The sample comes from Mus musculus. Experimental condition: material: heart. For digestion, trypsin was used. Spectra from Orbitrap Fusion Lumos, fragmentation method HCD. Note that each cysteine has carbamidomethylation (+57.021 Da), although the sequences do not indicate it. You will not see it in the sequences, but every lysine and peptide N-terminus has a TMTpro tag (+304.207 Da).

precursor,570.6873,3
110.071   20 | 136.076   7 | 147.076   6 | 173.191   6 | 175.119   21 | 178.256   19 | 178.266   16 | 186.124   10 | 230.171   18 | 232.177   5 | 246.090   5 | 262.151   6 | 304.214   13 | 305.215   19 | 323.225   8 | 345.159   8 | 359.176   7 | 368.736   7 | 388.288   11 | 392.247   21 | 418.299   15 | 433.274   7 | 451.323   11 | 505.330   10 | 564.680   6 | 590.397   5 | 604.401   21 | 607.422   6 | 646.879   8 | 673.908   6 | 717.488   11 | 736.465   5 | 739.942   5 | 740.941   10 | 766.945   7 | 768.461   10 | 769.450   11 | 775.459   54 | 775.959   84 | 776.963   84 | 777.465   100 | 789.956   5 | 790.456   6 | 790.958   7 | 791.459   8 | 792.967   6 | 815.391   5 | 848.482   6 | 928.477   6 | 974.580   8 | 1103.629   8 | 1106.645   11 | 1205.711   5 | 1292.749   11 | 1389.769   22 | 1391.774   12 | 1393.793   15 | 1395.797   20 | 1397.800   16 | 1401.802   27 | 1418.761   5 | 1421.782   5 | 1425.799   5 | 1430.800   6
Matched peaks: y1 at 175.12, y2++ at 304.21, whole tag at 305.22, y3++ at 368.74, b1 at 418.30, b2 at 505.33, precursor-H2O+++ at 564.68, y2-NH3 at 590.40, b3 at 604.40, y2 at 607.42, y8++ at 646.88, b4 at 717.49, y3 at 736.47, b8++ at 768.46, y4-NH3 at 848.48, b6 at 974.58, b7 at 1103.63, y6 at 1106.65, y7 at 1205.71, y8 at 1292.75
Peptide matches:
#1 LSVLQEEKR - favoured
#2 ISVLQEEKR - outside chance